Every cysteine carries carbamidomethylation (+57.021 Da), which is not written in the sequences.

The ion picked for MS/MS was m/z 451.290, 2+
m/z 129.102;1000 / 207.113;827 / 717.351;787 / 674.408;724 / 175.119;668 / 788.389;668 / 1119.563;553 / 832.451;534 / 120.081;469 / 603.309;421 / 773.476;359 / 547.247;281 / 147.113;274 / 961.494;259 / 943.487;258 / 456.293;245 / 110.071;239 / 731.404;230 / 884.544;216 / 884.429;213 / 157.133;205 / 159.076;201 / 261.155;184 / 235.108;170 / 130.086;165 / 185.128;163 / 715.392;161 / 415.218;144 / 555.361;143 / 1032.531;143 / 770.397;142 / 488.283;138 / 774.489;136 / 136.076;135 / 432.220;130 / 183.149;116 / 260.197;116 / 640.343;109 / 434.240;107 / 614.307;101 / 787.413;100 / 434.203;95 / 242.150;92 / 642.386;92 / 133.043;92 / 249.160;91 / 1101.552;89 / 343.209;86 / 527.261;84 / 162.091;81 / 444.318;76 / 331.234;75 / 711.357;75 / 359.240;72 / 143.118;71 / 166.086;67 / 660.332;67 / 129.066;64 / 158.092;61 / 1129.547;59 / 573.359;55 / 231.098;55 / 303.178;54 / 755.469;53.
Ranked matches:
1) KVTELALK (prob. 0.90)
PTMs: none | Elemental formula: C41H76N10O12 | Explained intensity: 21% | Cleavages seen: 7 of 7 | Neutral mass: 900.565 Da | Order not shown by the fragments: none
Identified fragments:
129.102,y1-H2O
130.086,y1-NH3
147.113,y1
260.197,y2
331.234,y3
444.318,y4
573.359,y5
642.386,b6
674.408,y6
755.469,b7
773.476,y7
Another precursor seems to contribute: SFSAETKDELAR (3+, m/z 451.89): y1 175.119, b2 235.108, y3 359.240, y4 488.283, y5 603.309, y6 731.404, y7 832.451, y8 961.494, y9 1032.531, y10 1119.563

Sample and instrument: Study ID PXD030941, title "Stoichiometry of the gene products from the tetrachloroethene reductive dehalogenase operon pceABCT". Peptides were produced with trypsin as the protease. The instrument used was Orbitrap Exploris 480.